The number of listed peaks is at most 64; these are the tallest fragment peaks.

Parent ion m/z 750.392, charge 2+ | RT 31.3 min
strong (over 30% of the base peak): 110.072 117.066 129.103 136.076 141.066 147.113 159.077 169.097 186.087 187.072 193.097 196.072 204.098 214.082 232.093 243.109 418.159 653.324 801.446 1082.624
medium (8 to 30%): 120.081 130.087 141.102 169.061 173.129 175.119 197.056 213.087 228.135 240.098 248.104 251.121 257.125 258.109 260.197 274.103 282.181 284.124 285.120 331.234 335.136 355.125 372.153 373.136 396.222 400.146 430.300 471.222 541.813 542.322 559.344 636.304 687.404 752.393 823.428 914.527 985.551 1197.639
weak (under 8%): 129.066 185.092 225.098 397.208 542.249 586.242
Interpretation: [+57.0215]-SSADPALNQEVALK [0.70]
Observed mass: 1498.769 Da
Fragment ions: a1 = 117.066 | y1-H2O = 129.103 | y1-NH3 = 130.087 | int. SA-H2O = 141.066 | int. PA-CO = 141.102 | y1 = 147.113 | int. SA = 159.077 | int. PA = 169.097 | int. DP-CO = 185.092 | int. AD = 187.072 | a2 = 204.098 | int. DP = 213.087 | b2-H2O = 214.082 | int. LN = 228.135 | b2 = 232.093 | int. QE-H2O = 240.098 | int. NQ = 243.109 | int. QE = 258.109 | y2 = 260.197 | int. SAD = 274.103 | int. PAL = 282.181 | int. ADP = 284.124 | b3-H2O = 285.120 | y3 = 331.234 | int. NQE = 372.153 | int. PALN = 396.222 | int. DPAL = 397.208 | b4-H2O = 400.146 | b4 = 418.159 | y4 = 430.300 | int. NQEV = 471.222 | y10^2 = 541.813 | y5-NH3 = 542.322 | y5 = 559.344 | b6 = 586.242 | int. PALNQE = 653.324 | y6 = 687.404 | y7 = 801.446 | y8 = 914.527 | y9 = 985.551 | y10 = 1082.624 | y11 = 1197.639

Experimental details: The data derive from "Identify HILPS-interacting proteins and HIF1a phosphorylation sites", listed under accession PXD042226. The biological source of the sample is Homo sapiens. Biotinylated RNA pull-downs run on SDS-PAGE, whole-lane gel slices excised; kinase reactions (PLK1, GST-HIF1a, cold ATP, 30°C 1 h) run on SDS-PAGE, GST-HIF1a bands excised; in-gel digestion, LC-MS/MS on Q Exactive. Sample details: material: in vitro kinase reaction (recombinant GST-HIF1a); treatment: kinase: PLK1 K82R (kinase-dead control). Enzymatic digestion was performed using trypsin. Instrument: Q Exactive, HCD.